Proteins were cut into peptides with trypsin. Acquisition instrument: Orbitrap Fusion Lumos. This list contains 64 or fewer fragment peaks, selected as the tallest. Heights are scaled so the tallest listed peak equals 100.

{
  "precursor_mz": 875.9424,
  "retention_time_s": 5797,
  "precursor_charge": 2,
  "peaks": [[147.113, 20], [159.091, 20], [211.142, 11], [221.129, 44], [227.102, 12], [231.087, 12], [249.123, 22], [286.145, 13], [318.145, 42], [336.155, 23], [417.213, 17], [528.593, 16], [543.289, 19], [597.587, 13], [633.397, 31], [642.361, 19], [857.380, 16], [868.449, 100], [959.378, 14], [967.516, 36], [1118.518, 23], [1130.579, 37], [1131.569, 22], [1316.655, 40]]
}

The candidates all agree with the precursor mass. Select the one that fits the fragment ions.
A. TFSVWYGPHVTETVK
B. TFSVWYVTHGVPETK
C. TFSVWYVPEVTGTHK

C, TFSVWYVPEVTGTHK.

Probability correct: 0.99
Identified fragments: y1 +K = 147.113 | y5 = 543.289 | y6 +V = 642.361 | y8 +PE = 868.449 | y9 +V = 967.516 | y10 +Y = 1130.579 | y11 +W = 1316.655 | b2 +TF = 249.123 | b3 +S = 336.155 | b3-H2O = 318.145 | b4-H2O = 417.213 | a2 = 221.129 | internal PE = 227.102 | W immonium = 159.091